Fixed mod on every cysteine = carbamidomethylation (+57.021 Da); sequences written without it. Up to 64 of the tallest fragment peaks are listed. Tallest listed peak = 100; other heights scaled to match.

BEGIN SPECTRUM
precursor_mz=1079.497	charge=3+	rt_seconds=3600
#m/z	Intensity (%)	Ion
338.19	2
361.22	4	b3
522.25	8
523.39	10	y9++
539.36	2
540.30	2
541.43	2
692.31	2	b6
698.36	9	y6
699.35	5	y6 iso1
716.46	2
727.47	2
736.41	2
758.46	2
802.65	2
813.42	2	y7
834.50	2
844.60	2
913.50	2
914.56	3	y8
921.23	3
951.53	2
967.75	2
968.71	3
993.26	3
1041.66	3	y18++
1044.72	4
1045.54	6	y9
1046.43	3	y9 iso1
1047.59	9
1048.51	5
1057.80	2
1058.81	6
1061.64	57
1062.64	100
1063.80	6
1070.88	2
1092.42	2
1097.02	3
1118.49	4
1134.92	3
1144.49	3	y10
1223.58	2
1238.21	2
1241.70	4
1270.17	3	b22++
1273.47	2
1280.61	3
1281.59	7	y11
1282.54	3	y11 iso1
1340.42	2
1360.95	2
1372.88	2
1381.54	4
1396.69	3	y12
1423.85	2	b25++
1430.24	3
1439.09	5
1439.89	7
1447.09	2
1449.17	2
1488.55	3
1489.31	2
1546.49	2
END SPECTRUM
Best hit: M[Oxidation]NVDTDTQYAFSRPVVDHVMTN[Deamidated]YSGMLK (0.95)
Bonds covered: 11 of 27
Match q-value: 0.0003
Observed mass: 3235.469 Da
Order not fixed by the main ion series: M1-V3, D4-D6, T7-A10, F11-V16, Y23-G25, M26-K28

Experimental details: In terms of species, the sample is from Cutibacterium granulosum DSM 20700. enzyme=trypsin. Acquisition: CID on Orbitrap Fusion Lumos. Fragment masses are of low resolution, good to about 0.5 m/z.